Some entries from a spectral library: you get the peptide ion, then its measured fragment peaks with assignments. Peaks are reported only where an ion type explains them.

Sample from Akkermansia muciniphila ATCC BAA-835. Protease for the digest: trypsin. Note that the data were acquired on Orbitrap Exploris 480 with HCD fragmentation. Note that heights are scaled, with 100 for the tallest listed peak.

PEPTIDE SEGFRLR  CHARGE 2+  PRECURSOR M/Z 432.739
#1 102.055,2.6 [immonium E]
#2 112.087,5.9 [immonium R-NH3]
#3 120.081,5.4 [immonium F]
#4 158.092,2.5 [y1-NH3]
#5 175.119,30.5 [y1]
#6 189.087,51.9 [a2]
#7 217.082,30.2 [b2]
#8 274.103,7.0 [b3]
#9 287.678,1.8 [y4-NH3++]
#10 288.203,9.2 [y2]
#11 296.189,1.9 [y4++]
#12 316.187,4.3 [y5-NH3++]
#13 324.700,76.7 [y5++]
#14 361.198,1.8 [internal-GFR]
#15 380.216,1.6 [y6-H2O++]
#16 380.710,2.9 [y6-NH3++]
#17 389.221,8.4 [y6++]
#18 423.732,11.9 [precursor-H2O++]
#19 424.227,13.8 [precursor-NH3++]
#20 427.277,11.1 [y3-NH3]
#21 444.304,1.9 [y3]
#22 574.346,8.8 [y4-NH3]
#23 577.273,18.0 [b5]
#24 631.367,100.0 [y5-NH3]
#25 648.394,11.9 [y5]
#26 662.362,10.0 [a6]
#27 690.357,9.9 [b6]
#28 760.411,10.3 [y6-NH3]
Certainty: firm, 99%

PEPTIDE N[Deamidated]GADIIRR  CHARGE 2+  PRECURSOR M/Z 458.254
#1 101.071,1.7 [internal-GA-CO]
#2 112.087,4.0 [immonium R-NH3]
#3 129.066,1.8 [internal-GA]
#4 145.061,2.7 [a2]
#5 158.092,1.0 [y1-NH3]
#6 173.055,10.0 [b2]
#7 175.119,20.2 [y1]
#8 216.098,1.6 [a3]
#9 244.094,4.1 [b3]
#10 270.687,1.3 [y4-NH3++]
#11 279.198,40.7 [y4++]
#12 314.194,3.8 [y2-NH3]
#13 328.198,2.0 [y5-NH3++]
#14 331.222,1.3 [y2]
#15 336.711,3.2 [y5++]
#16 341.109,2.2 [b4-H2O]
#17 359.119,7.6 [b4]
#18 372.231,5.5 [y6++]
#19 391.738,1.1 [y7-H2O++]
#20 400.740,100.0 [y7++]
#21 427.277,13.8 [y3-NH3]
#22 444.304,3.6 [y3]
#23 449.245,7.1 [precursor-H2O++]
#24 449.741,49.5 [precursor-NH3++]
#25 472.204,2.3 [b5]
#26 540.361,8.0 [y4-NH3]
#27 557.386,1.9 [y4]
#28 655.388,15.3 [y5-NH3]
#29 672.413,2.7 [y5]
#30 713.399,1.5 [a7]
#31 724.366,1.4 [b7-NH3]
#32 726.425,3.6 [y6-NH3]
#33 741.393,8.2 [b7]
#34 783.447,2.7 [y7-NH3]
Certainty: firm, 99%